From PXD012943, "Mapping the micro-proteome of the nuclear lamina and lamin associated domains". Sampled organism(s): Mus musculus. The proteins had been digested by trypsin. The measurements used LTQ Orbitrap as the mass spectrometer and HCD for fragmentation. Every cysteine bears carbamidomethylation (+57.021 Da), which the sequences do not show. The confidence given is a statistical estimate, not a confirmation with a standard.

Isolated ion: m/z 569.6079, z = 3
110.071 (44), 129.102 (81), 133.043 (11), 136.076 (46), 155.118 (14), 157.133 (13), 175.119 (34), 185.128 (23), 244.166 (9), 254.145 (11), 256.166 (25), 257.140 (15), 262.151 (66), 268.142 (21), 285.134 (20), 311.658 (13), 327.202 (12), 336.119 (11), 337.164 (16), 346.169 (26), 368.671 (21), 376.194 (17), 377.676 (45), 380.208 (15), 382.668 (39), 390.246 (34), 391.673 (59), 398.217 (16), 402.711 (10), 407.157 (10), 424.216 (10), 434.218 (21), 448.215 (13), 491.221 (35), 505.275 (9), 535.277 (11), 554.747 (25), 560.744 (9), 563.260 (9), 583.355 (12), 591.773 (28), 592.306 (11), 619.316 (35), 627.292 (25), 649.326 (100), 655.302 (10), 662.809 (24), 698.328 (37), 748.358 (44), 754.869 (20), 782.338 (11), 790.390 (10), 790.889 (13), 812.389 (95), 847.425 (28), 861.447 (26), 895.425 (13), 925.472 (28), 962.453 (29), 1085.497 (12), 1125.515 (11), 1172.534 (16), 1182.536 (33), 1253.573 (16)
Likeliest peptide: HFIHSCLYGSDSKR
Match confidence: 99%
Modifications: only the fixed ones | Elemental formula: C74H111N23O22S | Precursor error: +1.4 ppm | Backbone bonds with an ion: 11 of 13 | From protein: U3 small nucleolar RNA-associated protein NOL7 (Nol7, Q9D7Z3) | Species: Mus musculus | Precursor neutral mass: 1705.802 Da | Order not fixed by the main ion series: H1-F2, S12-K13
Peak assignments:
- immonium H, 110.071
- immonium C(cam), 133.043
- immonium Y, 136.076
- y1, 175.119
- a2, 257.140
- b4++, 268.142
- b2, 285.134
- b5++, 311.658
- b3-H2O, 380.208
- b6-H2O++, 382.668
- y3, 390.246
- b6++, 391.673
- b3, 398.217
- b7++, 448.215
- y4, 505.275
- b4, 535.277
- y5, 592.306
- y6, 649.326
- y11++, 655.302
- b6, 782.338
- y7, 812.389
- b7, 895.425
- y8, 925.472
- y9, 1085.497
- y10, 1172.534